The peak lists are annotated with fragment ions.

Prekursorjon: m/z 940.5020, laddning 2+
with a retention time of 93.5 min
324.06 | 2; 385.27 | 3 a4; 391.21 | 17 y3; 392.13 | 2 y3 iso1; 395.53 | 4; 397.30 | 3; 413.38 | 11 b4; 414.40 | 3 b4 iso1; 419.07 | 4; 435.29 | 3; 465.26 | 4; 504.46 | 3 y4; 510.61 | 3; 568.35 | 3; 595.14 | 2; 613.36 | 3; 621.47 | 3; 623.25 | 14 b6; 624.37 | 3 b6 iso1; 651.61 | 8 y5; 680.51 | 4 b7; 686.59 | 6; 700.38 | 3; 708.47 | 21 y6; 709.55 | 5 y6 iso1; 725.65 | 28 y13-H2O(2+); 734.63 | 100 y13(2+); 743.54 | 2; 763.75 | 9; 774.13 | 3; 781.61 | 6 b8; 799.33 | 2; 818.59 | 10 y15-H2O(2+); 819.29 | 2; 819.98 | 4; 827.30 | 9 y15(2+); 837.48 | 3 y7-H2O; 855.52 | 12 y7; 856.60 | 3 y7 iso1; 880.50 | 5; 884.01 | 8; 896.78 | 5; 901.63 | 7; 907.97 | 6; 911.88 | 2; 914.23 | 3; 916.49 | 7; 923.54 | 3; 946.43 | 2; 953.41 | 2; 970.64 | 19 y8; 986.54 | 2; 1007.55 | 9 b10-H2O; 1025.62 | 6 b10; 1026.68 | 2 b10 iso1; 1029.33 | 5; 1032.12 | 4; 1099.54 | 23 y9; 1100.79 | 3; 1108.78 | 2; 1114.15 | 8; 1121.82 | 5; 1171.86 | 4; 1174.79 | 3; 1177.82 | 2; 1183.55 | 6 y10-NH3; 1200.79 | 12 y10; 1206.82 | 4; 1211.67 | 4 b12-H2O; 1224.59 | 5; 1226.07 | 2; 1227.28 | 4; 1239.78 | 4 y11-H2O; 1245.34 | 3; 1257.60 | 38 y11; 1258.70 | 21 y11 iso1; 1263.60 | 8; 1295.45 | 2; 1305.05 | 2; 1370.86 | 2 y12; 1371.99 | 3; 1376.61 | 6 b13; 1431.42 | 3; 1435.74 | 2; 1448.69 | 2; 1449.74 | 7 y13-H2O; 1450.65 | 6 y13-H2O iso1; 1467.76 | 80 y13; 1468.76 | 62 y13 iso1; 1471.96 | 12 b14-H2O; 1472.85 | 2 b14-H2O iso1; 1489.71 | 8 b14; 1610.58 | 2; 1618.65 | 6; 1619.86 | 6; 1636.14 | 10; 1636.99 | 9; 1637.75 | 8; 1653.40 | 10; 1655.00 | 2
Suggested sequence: LIGEPLGTEDFGFIFPK (99%)
PTMs: none; Chemical formula: C91H134N18O25; Calculated monoisotopic mass: 1878.9768 Da; Error: +6.7 ppm; Cleavages seen: 12 of 16; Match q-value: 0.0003; Neutral mass: 1878.989 Da; Stretches of unproven order: G3-E4, F15-K17

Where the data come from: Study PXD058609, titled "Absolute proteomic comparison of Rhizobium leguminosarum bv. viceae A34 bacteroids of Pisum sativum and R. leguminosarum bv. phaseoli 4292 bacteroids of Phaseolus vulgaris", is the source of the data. Sample conditions: material: root nodule bacteroids. The peptides result from digestion with trypsin. Instrument: LTQ Orbitrap; fragmentation: CID. Fragment masses are of low resolution, good to about 0.5 m/z.